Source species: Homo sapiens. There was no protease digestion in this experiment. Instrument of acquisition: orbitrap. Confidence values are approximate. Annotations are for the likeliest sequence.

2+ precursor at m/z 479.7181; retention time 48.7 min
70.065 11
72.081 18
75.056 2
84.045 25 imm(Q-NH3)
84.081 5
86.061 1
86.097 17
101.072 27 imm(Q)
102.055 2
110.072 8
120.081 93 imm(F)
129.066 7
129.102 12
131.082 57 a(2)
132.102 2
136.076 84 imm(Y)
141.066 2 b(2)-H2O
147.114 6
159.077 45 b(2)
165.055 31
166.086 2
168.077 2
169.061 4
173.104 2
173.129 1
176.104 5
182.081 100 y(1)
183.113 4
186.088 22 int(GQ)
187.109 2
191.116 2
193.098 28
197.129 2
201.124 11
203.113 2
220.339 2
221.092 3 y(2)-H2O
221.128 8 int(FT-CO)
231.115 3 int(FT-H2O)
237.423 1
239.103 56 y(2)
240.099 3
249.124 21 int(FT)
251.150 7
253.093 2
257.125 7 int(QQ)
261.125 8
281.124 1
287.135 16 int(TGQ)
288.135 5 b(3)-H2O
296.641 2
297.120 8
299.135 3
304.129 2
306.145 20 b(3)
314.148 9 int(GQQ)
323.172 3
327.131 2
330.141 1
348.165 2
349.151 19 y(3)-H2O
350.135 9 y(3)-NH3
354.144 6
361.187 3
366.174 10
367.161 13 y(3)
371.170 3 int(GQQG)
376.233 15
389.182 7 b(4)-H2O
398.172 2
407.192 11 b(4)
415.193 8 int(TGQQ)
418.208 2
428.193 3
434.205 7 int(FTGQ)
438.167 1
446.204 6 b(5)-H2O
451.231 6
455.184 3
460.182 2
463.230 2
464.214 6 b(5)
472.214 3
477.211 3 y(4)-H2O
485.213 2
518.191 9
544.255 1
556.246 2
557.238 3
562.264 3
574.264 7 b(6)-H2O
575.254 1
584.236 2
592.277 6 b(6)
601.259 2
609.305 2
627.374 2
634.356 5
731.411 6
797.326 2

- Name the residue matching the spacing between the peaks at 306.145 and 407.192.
  The residue mass of threonine (T) is 101.048, which matches the gap of 101.047.

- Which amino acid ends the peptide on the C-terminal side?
  Y = tyrosine.

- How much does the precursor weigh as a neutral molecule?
  It is 957.422 Da, since (m/z − 1.00728) × 2 gives that value.

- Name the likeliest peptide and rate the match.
  SAFTGQQGY
Chance of being right: 99%